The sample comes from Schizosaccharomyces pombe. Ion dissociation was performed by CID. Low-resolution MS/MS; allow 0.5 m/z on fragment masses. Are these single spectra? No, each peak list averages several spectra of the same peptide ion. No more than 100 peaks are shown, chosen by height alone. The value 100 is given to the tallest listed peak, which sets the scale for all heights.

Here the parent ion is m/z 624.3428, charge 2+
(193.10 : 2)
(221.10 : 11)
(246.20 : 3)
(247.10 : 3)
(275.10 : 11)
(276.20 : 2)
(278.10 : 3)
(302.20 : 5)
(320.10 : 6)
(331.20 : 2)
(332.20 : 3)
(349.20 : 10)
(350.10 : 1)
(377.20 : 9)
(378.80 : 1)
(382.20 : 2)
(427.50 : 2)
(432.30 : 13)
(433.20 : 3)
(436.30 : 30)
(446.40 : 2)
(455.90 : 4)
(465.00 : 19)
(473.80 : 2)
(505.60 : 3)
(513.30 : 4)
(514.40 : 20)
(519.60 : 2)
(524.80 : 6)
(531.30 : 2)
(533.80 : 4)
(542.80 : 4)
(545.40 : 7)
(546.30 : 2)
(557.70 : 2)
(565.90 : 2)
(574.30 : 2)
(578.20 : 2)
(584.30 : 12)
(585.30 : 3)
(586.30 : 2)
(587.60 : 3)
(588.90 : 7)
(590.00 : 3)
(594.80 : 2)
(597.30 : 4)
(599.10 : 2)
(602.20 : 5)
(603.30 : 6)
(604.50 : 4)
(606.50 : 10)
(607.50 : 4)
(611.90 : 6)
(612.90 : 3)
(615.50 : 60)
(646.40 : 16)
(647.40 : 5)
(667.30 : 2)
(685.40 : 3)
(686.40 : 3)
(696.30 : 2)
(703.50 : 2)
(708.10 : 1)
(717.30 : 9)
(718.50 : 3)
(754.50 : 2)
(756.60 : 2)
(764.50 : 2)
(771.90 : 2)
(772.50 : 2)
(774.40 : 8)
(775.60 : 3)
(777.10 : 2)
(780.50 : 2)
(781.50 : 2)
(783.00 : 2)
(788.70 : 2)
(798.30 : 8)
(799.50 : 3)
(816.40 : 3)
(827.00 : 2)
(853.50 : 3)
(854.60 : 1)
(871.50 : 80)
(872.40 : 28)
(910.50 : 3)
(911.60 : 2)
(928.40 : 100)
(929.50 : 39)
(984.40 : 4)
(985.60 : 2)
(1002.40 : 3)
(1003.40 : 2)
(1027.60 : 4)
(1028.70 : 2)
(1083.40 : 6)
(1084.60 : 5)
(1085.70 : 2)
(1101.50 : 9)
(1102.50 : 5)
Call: YGVGPGATIWVK (almost certain)
Modified residues: none; Chemical formula: C60H90N14O15; Matched intensity: 76%; Cleavages seen: 10 of 11; From protein: Putative enoyl reductase C646.07c (SPBC646.07c, O94511); Species: Schizosaccharomyces pombe
Assignments: 246.20 is y2, 432.30 is y3, 545.40 is y4, 646.40 is y5, 717.30 is y6, 774.40 is y7, 871.50 is y8, 436.30 is y8^2, 928.40 is y9, 465.00 is y9^2, 1027.60 is y10, 514.40 is y10^2, 221.10 is b2, 320.10 is b3, 377.20 is b4, 531.30 is b6, 602.20 is b7, 816.40 is b9, 1101.50 is b11, 853.50 is y8-H2O, 910.50 is y9-H2O, 302.20 is b3-H2O, 513.30 is b6-H2O, 584.30 is b7-H2O, 685.40 is b8-H2O, 798.30 is b9-H2O, 984.40 is b10-H2O, 193.10 is a2, 349.20 is a4, 574.30 is a7, 615.50 is p-H2O^2, 433.20 is y3 13C, 546.30 is y4 13C, 585.30 is b7-H2O 13C, 647.40 is y5 13C, 775.60 is y7 13C, 854.60 is y8-H2O 13C, 872.40 is y8 13C, 929.50 is y9 13C, 985.60 is b10-H2O 13C, 1028.70 is y10 13C, 1102.50 is b11 13C